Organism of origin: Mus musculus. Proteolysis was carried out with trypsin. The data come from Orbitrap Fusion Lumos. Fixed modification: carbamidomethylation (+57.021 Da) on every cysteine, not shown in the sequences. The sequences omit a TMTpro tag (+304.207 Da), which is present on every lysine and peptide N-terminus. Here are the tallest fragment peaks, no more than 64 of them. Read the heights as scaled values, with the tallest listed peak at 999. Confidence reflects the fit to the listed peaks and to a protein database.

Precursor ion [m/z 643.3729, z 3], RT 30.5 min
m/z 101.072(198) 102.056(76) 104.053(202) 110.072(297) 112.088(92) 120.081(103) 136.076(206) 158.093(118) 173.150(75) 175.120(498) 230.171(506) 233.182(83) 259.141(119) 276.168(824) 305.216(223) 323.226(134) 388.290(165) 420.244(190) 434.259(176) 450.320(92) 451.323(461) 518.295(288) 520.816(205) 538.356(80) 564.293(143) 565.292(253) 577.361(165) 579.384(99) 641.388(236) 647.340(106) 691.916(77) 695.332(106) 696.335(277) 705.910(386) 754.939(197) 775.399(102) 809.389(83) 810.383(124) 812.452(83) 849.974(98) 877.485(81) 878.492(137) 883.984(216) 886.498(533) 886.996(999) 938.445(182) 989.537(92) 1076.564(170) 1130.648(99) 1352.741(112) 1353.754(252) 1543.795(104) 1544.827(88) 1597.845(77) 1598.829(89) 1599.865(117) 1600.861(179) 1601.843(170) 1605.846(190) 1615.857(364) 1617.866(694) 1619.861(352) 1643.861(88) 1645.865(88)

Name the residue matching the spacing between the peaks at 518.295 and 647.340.
The two peaks differ by 129.045; this matches glutamate (E), residue mass 129.043.

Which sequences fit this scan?
  DKSTLQEIETR [0.99]

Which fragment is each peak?
175.120,y1
276.168,y2
518.295,y4
647.340,y5
775.399,y6
989.537,y8
1076.564,y9
754.939,y10^2
420.244,b1
520.816,b4^2
577.361,b5^2
641.388,b6^2
705.910,b7^2
158.093,y1-NH3
259.141,y2-NH3
101.072,immonium Q
102.056,immonium E
112.088,immonium R-NH3
305.216,cleaved tag

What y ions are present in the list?
y1, y2, y4, y5, y6, y8, y9 and y10.

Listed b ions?
b1, b4, b5, b6 and b7.

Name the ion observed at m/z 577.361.
The peak at m/z 577.361 is the ion b5^2, which here means the first 5 residues (DKSTL), charge 2+.